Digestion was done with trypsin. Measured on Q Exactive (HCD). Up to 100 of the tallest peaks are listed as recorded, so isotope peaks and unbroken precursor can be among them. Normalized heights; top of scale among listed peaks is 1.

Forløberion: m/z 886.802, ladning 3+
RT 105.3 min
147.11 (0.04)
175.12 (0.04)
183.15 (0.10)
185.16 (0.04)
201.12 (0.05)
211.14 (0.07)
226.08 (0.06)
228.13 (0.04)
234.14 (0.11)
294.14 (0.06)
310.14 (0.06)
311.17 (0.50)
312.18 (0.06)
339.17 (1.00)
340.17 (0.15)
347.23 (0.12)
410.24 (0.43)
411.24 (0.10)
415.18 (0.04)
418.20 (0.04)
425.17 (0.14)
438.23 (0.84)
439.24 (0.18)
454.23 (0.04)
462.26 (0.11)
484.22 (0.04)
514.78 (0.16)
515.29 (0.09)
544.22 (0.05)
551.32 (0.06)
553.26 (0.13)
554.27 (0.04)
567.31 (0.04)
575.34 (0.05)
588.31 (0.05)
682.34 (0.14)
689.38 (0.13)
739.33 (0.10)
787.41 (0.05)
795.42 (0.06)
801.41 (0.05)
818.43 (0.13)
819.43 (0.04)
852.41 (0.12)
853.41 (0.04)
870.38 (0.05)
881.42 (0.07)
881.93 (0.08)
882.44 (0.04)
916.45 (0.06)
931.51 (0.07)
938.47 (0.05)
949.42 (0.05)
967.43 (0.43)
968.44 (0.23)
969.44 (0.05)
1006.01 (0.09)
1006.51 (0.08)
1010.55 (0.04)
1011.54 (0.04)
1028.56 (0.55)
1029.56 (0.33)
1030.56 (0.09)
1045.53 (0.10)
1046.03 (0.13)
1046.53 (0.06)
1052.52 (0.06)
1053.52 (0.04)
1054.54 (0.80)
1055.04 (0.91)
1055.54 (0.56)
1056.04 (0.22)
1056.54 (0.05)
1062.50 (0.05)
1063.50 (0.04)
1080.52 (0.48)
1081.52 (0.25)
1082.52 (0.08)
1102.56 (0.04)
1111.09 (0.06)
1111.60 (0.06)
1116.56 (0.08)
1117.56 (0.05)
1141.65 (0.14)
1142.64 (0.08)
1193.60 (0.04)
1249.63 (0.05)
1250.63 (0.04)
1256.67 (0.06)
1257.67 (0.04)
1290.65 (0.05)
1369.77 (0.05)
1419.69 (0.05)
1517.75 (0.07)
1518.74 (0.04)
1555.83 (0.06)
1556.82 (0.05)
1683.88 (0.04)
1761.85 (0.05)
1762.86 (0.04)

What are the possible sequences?
[-17.0265]-QNIVLPPDDKGELDLPLENLDLSK
Reliability: 0.99

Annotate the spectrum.
147.11 is y1 | 183.15 is int(LP-CO) | 201.12 is int(LS) | 211.14 is int(LP) | 226.08 is b2 | 228.13 is int(NI) | 234.14 is y2 | 310.14 is int(PPD) | 311.17 is a3 | 312.18 is a3 iso1 | 339.17 is b3 | 340.17 is b3 iso1 | 347.23 is y3 | 410.24 is a4 | 411.24 is a4 iso1 | 415.18 is int(GELD) | 425.17 is int(PPDD) | 438.23 is b4 | 439.24 is b4 iso1 | 454.23 is int(PLEN) | 462.26 is y4 | 514.78 is y9²⁺ | 515.29 is y9²⁺ iso1 | 551.32 is b5 | 553.26 is int(PPDDK) | 554.27 is int(PPDDK) iso1 | 567.31 is int(PLENL) | 575.34 is y5 | 682.34 is int(PLENLD) | 689.38 is y6 | 818.43 is y7 | 819.43 is y7 iso1 | 931.51 is y8 | 1006.01 is y18²⁺ | 1006.51 is y18²⁺ iso1 | 1010.55 is y9-H2O | 1011.54 is y9-NH3 | 1028.56 is y9 | 1029.56 is y9 iso1 | 1030.56 is y9 iso2 | 1045.53 is y19-H2O²⁺ | 1046.03 is y19-H2O²⁺ iso1 | 1046.53 is y19-H2O²⁺ iso2 | 1054.54 is y19²⁺ | 1055.04 is y19²⁺ iso1 | 1055.54 is y19²⁺ iso2 | 1056.04 is y19²⁺ iso3 | 1102.56 is y20-NH3²⁺ | 1111.09 is y20²⁺ | 1141.65 is y10 | 1142.64 is y10 iso1 | 1256.67 is y11 | 1257.67 is y11 iso1 | 1369.77 is y12 | 1517.75 is b14 | 1555.83 is y14 | 1556.82 is y14 iso1

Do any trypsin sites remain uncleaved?
1 (after K10).

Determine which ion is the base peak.
m/z: 339.17 | Ion: b3 | Description: the first 3 residues (QNI), charge 1+

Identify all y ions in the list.
y1, y2, y3, y4, y5, y6, y7, y8, y9, y10, y11, y12, y14, y18, y19 and y20.